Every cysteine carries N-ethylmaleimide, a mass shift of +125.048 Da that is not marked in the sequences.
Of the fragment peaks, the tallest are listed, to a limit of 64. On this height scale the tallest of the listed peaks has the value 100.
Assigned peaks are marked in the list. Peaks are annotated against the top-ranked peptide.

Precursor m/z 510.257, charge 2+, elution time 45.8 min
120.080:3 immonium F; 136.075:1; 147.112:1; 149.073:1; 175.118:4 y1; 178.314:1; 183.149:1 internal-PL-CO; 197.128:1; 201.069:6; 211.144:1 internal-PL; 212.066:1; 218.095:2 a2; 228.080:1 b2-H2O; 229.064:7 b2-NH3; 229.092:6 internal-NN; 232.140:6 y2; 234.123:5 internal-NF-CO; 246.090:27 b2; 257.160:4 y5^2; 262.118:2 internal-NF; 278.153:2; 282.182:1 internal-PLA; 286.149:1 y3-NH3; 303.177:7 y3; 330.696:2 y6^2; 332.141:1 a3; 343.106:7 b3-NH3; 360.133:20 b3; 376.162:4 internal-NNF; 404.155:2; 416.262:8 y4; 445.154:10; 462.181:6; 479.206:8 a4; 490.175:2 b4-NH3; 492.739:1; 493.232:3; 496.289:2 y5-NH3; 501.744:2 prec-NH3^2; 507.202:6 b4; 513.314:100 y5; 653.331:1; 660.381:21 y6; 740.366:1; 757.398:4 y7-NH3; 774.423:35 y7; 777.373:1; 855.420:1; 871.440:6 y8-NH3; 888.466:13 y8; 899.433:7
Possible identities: {"MNNFPLAGR": 0.99}
Monoisotopic mass: 1018.5018 Da
Explained intensity: 87%
Bond coverage: 8 of 8
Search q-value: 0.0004
Residues whose order the peaks leave open: none

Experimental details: The study's record names Yarrowia lipolytica and Rhodotorula toruloides. The sample: strain: IFO0880; material: cells; method: label-free data-dependent acquisition, Orbitrap Fusion Lumos. Digestion enzyme: trypsin. Fragmentation method: HCD.